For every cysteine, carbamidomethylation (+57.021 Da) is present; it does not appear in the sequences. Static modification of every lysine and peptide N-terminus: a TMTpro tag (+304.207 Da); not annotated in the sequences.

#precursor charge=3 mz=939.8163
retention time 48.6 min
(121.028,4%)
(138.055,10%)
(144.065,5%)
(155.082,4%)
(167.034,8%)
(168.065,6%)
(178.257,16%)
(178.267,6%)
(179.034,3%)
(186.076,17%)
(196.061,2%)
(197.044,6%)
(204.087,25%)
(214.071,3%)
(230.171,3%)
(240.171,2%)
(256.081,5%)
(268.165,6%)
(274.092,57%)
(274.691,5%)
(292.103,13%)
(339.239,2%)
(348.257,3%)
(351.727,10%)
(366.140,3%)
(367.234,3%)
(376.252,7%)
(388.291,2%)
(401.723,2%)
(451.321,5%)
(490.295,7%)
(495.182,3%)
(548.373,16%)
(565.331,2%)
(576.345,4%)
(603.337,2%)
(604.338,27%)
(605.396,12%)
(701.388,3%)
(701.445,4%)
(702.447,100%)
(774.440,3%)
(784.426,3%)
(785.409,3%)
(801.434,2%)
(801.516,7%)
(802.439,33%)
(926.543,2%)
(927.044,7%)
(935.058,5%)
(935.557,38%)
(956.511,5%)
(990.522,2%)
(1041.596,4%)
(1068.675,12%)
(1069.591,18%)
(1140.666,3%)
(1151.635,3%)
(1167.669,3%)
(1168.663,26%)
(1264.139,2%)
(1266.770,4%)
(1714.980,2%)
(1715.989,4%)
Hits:
1. ANNPT[+947.3230]PGLVPGPK | 90%
Molecular formula: C108[13C]14H199N21[15N]4O49; Share of listed intensity explained: 83%; Backbone bonds with an ion: 11 of 12; From protein: Ecto-ADP-ribosyltransferase 3 (Art3, Q8R2G4); Organism: Mus musculus; Measured neutral mass: 2816.427 Da
Peak labels:
(121.028,4%) unknown
(138.055,10%) ox HexNAc fragment
(144.065,5%) ox HexNAc fragment
(155.082,4%) internal-PG
(167.034,8%) unknown
(168.065,6%) ox HexNAc-2H2O
(178.257,16%) unknown
(178.267,6%) unknown
(179.034,3%) unknown
(186.076,17%) ox HexNAc-H2O
(196.061,2%) unknown
(197.044,6%) unknown
(204.087,25%) ox HexNAc
(214.071,3%) unknown
(230.171,3%) unknown
(240.171,2%) unknown
(256.081,5%) unknown
(268.165,6%) internal-PGL
(274.092,57%) ox NeuAc-H2O
(274.691,5%) y2++
(292.103,13%) ox NeuAc
(339.239,2%) unknown
(348.257,3%) a1+
(351.727,10%) y4++
(366.140,3%) ox HexHexNAc
(367.234,3%) internal-PGLV
(376.252,7%) b1+
(388.291,2%) unknown
(401.723,2%) unknown
(451.321,5%) y1+
(490.295,7%) b2+
(495.182,3%) unknown
(548.373,16%) y2+
(565.331,2%) internal-PTPGLV
(576.345,4%) a3+
(603.337,2%) unknown
(604.338,27%) b3+
(605.396,12%) y3+
(701.388,3%) b4+
(701.445,4%) unknown
(702.447,100%) y4+
(774.440,3%) a5+
(784.426,3%) b5-H2O+
(785.409,3%) b5-NH3+
(801.434,2%) unknown
(801.516,7%) y5+
(802.439,33%) b5+
(926.543,2%) unknown
(927.044,7%) unknown
(935.058,5%) unknown
(935.557,38%) Y0++
(956.511,5%) b7+
(990.522,2%) unknown
(1041.596,4%) a8+
(1068.675,12%) y8+
(1069.591,18%) b8+
(1140.666,3%) a9+
(1151.635,3%) b9-NH3+
(1167.669,3%) unknown
(1168.663,26%) b9+
(1264.139,2%) unknown
(1266.770,4%) y10+
(1714.980,2%) unknown
(1715.989,4%) unknown

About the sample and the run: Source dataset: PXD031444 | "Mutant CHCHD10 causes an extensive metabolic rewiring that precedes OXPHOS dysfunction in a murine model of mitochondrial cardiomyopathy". Source species: Mus musculus. The sample: material: heart. Peptides were produced with trypsin as the protease. The measurements used Orbitrap Fusion Lumos as the mass spectrometer and HCD for fragmentation.